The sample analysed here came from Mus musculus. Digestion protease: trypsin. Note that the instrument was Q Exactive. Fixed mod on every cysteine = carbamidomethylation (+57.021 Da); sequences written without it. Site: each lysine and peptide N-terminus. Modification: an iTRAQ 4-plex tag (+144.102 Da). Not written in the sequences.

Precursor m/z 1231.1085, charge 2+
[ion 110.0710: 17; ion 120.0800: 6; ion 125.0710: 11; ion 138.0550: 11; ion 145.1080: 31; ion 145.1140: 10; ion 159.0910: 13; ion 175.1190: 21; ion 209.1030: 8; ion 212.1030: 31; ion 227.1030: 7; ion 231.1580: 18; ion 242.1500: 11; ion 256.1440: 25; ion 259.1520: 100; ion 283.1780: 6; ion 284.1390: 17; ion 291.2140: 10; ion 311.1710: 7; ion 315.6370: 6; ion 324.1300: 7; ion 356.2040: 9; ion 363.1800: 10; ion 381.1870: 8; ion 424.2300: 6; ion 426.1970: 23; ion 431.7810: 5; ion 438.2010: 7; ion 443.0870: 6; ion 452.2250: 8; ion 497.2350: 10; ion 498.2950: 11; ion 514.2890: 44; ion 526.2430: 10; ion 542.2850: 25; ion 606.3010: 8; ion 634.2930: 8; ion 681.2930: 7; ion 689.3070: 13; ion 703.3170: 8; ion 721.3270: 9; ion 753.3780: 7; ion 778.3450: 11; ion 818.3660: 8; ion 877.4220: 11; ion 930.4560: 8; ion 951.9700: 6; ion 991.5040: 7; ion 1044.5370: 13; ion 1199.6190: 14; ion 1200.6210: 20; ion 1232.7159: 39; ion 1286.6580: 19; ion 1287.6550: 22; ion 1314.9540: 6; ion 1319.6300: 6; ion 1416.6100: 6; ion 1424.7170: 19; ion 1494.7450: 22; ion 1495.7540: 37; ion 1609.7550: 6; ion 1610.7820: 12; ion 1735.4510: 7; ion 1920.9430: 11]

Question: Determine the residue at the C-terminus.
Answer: Arginine, i.e. R.

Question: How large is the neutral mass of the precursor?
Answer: The value is 2460.202 Da, the product of (m/z − 1.00728) and 2.

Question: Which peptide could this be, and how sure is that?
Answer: {"NPWPNVDAHSGVLLQYYGMR": "very high"}

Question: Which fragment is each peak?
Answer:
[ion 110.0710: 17 imm H; ion 120.0800: 6 n/a; ion 125.0710: 11 n/a; ion 138.0550: 11 n/a; ion 145.1080: 31 intact tag; ion 145.1140: 10 n/a; ion 159.0910: 13 imm W; ion 175.1190: 21 y1; ion 209.1030: 8 n/a; ion 212.1030: 31 n/a; ion 227.1030: 7 n/a; ion 231.1580: 18 a1; ion 242.1500: 11 n/a; ion 256.1440: 25 n/a; ion 259.1520: 100 b1; ion 283.1780: 6 n/a; ion 284.1390: 17 n/a; ion 291.2140: 10 n/a; ion 311.1710: 7 int(PNV); ion 315.6370: 6 n/a; ion 324.1300: 7 int(DAH); ion 356.2040: 9 b2; ion 363.1800: 10 y3; ion 381.1870: 8 int(HSGV); ion 424.2300: 6 n/a; ion 426.1970: 23 int(PNVD); ion 431.7810: 5 n/a; ion 438.2010: 7 n/a; ion 443.0870: 6 n/a; ion 452.2250: 8 n/a; ion 497.2350: 10 int(PNVDA); ion 498.2950: 11 n/a; ion 514.2890: 44 a3; ion 526.2430: 10 y4; ion 542.2850: 25 b3; ion 606.3010: 8 n/a; ion 634.2930: 8 int(PNVDAH); ion 681.2930: 7 n/a; ion 689.3070: 13 y5; ion 703.3170: 8 n/a; ion 721.3270: 9 n/a; ion 753.3780: 7 b5; ion 778.3450: 11 n/a; ion 818.3660: 8 n/a; ion 877.4220: 11 n/a; ion 930.4560: 8 y7; ion 951.9700: 6 y17-NH3 2+; ion 991.5040: 7 n/a; ion 1044.5370: 13 n/a; ion 1199.6190: 14 y10; ion 1200.6210: 20 y10 isotope; ion 1232.7159: 39 n/a; ion 1286.6580: 19 y11; ion 1287.6550: 22 y11 isotope; ion 1314.9540: 6 n/a; ion 1319.6300: 6 b11; ion 1416.6100: 6 n/a; ion 1424.7170: 19 n/a; ion 1494.7450: 22 y13; ion 1495.7540: 37 y13 isotope; ion 1609.7550: 6 y14; ion 1610.7820: 12 n/a; ion 1735.4510: 7 n/a; ion 1920.9430: 11 n/a]